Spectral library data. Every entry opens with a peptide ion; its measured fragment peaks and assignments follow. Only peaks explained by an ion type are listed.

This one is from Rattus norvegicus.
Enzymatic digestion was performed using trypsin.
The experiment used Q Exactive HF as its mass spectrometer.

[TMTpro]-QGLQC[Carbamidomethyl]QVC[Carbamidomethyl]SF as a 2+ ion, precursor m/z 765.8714
120.081 ; intensité 7 immonium F
166.086 ; intensité 10 y1
220.075 ; intensité 14 int C[Carbamidomethyl]S-CO
232.111 ; intensité 2 int VC[Carbamidomethyl]-CO
235.108 ; intensité 3 y2-H2O
248.070 ; intensité 18 int C[Carbamidomethyl]S
253.118 ; intensité 11 y2
260.105 ; intensité 7 int VC[Carbamidomethyl]
289.096 ; intensité 26 int QC[Carbamidomethyl]
305.215 ; intensité 3 tag ion
388.165 ; intensité 6 int C[Carbamidomethyl]QV
395.139 ; intensité 5 y3-H2O
405.278 ; intensité 2 a1
413.149 ; intensité 12 y3
417.155 ; intensité 3 int QC[Carbamidomethyl]Q
433.273 ; intensité 22 b1
490.294 ; intensité 35 b2
575.383 ; intensité 20 a3
603.378 ; intensité 80 b3
703.442 ; intensité 8 a4
731.437 ; intensité 100 b4
863.472 ; intensité 8 a5
891.467 ; intensité 40 b5
991.531 ; intensité 10 a6
1002.500 ; intensité 3 b6-NH3
1019.526 ; intensité 42 b6
1090.600 ; intensité 6 a7
1118.595 ; intensité 17 b7
Probability: 0.99

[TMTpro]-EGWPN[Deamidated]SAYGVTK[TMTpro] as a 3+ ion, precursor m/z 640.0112
136.076 ; intensité 47 immonium Y
159.092 ; intensité 8 immonium W
201.123 ; intensité 3 int VT
207.113 ; intensité 5 int AY-CO
213.087 ; intensité 10 int PN[Deamidated]
221.092 ; intensité 5 int YG
235.108 ; intensité 3 int AY
282.109 ; intensité 12 int PN[Deamidated]S-H2O
300.119 ; intensité 9 int PN[Deamidated]S
305.215 ; intensité 10 tag ion
371.156 ; intensité 4 int PN[Deamidated]SA
434.257 ; intensité 12 b1
451.320 ; intensité 48 y1
491.279 ; intensité 23 b2
552.368 ; intensité 74 y2
591.242 ; intensité 4 int PN[Deamidated]SAYG
649.363 ; intensité 46 a3
651.437 ; intensité 11 y3
677.358 ; intensité 100 b3
708.458 ; intensité 43 y4
871.521 ; intensité 10 y5
889.437 ; intensité 10 b5
942.560 ; intensité 3 y6
958.459 ; intensité 7 b6-H2O
976.470 ; intensité 15 b6
1019.511 ; intensité 4 a7
1029.497 ; intensité 9 b7-H2O
1047.507 ; intensité 20 b7
1241.671 ; intensité 5 y9
1267.593 ; intensité 8 b9
Probability: 0.98

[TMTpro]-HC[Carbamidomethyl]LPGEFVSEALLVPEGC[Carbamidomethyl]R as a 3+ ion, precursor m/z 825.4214
110.071 ; intensité 6 immonium H
120.081 ; intensité 11 immonium F
155.081 ; intensité 6 int PG
175.119 ; intensité 9 y1
284.124 ; intensité 26 int PGE
288.119 ; intensité 6 int SEA
305.214 ; intensité 14 tag ion
392.171 ; intensité 13 y3
431.192 ; intensité 20 int PGEF
442.273 ; intensité 13 b1
530.260 ; intensité 5 int PGEFV
574.307 ; intensité 8 a2
601.239 ; intensité 14 y5-NH3
602.303 ; intensité 36 b2
618.266 ; intensité 74 y5
687.393 ; intensité 18 a3
715.387 ; intensité 100 b3
717.335 ; intensité 43 y6
830.418 ; intensité 49 y7
869.461 ; intensité 8 b5
943.502 ; intensité 33 y8
970.509 ; intensité 10 a6
998.504 ; intensité 78 b6
1014.539 ; intensité 29 y9
1117.577 ; intensité 15 a7
1143.583 ; intensité 8 y10
1145.572 ; intensité 69 b7
1216.647 ; intensité 9 a8
1230.613 ; intensité 44 y11
1244.640 ; intensité 39 b8
1313.663 ; intensité 22 b9-H2O
1329.683 ; intensité 11 y12
1331.673 ; intensité 14 b9
1442.704 ; intensité 30 b10-H2O
1460.715 ; intensité 22 b10
1476.750 ; intensité 6 y13
1531.753 ; intensité 26 b11
Probability: 0.99